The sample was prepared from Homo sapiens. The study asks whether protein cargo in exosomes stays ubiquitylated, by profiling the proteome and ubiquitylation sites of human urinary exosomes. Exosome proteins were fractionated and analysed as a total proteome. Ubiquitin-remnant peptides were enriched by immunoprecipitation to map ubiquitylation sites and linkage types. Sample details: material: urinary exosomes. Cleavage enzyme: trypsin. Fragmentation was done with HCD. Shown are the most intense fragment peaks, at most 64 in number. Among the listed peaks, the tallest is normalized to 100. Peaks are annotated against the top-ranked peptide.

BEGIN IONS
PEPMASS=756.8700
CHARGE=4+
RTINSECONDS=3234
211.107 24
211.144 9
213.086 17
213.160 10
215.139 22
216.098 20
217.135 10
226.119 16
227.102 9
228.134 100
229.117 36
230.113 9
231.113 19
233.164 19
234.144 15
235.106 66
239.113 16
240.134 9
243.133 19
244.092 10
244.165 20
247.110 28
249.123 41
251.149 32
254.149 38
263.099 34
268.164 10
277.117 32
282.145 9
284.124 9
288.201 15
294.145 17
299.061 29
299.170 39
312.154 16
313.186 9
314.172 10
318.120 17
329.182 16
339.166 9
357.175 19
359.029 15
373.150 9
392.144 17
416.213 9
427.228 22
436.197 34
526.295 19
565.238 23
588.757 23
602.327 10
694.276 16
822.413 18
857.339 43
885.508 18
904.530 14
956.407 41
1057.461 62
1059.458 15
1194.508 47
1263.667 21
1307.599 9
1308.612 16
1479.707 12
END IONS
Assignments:
436.197 → y3 +TC(+57.02)R
565.238 → y4 +E
694.276 → y5 +E
857.339 → y6 +Y
956.407 → y7 +V
1057.461 → y8 +T
1194.508 → y9 +H
1307.599 → y10 +L
1479.707 → y12 +TA
228.134 → b2 +NL
299.170 → b3 +A
427.228 → b4 +Q
526.295 → b5 +V
318.120 → y2-NH3
588.757 → y9-H2O^2+
211.107 → b2-NH3
282.145 → b3-NH3
313.186 → internal LAQ
392.144 → internal DFE
416.213 → internal QVST
Peptide: NLAQVSTN(+0.98)LLDFEVTALHTVYEETC(+57.02)R 55%; alternatively NLAQVSTNLLDFEVTALHTVYEETC(+57.02)R isolated at M+1 45%
Source protein: Formimidoyltransferase-cyclodeaminase (FTCD, O95954)
Protein positions: 230-255
Organism: Homo sapiens